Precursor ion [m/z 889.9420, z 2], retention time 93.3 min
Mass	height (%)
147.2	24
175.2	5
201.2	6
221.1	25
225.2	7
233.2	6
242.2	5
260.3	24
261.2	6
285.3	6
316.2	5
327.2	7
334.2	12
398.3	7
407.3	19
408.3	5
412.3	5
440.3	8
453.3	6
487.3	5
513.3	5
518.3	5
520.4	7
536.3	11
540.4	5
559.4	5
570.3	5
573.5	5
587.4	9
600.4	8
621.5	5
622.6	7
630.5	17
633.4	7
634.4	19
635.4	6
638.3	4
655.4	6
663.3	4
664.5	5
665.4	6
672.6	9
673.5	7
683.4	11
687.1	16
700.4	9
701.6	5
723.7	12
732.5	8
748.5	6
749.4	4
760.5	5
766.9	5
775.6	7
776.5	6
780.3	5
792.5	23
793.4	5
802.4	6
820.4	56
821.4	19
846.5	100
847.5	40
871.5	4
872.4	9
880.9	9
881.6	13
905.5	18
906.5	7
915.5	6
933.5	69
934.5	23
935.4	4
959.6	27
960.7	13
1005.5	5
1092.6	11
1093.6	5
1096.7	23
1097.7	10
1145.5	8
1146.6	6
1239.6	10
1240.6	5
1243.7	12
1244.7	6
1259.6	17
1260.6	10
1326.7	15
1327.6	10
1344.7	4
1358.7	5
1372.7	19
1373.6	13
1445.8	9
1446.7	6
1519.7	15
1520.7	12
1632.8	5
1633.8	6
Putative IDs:
#1 M(+31.99)GLSDFHIPDNLFLK, probability 0.85
Theoretical neutral mass: 1777.8709 Da; Error: -0.8 ppm; Explained intensity: 70%; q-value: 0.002
Matched peaks:
mz,ion
846.5,y7
933.5,b8
820.4,b7
847.5,y7 M+1
959.6,y8
221.1,b2
147.2,y1
260.3,y2
934.5,b8 M+1
1096.7,y9
821.4,b7 M+1
1372.7,b12
407.3,y3
634.4,y5
905.5,a8
1259.6,b11
630.5,b11^2+
1519.7,b13
1373.6,b12 M+1
960.7,y8 M+1
723.7,y12^2+
1520.7,b13 M+1
334.2,b3
1243.7,y10
683.4,b6
536.3,b5
1097.7,y9 M+1
1260.6,b11 M+1
880.9,p-18^2+
1445.8,y12
732.5,y6-17
1145.5,b10
520.4,y4
622.6,y10^2+
1244.7,y10 M+1
655.4,a6
635.4,y5 M+1
1146.6,b10 M+1
665.4,b6-18
915.5,b8-18
1446.7,y12 M+1
802.4,b7-18
1633.8,b14 M+1
1632.8,b14
518.3,b5-18
408.3,y3 M+1
1358.7,y11
242.2,y2-18
316.2,b3-18
1344.7,a12
749.4,y6

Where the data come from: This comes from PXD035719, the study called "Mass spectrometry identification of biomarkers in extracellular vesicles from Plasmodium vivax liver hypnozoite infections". The sample: material: plasma extracellular vesicles. Protease: trypsin. The fragmentation method was HCD, and the measurements were made on Orbitrap Fusion Lumos. Low-resolution MS/MS; allow 0.5 m/z on fragment masses.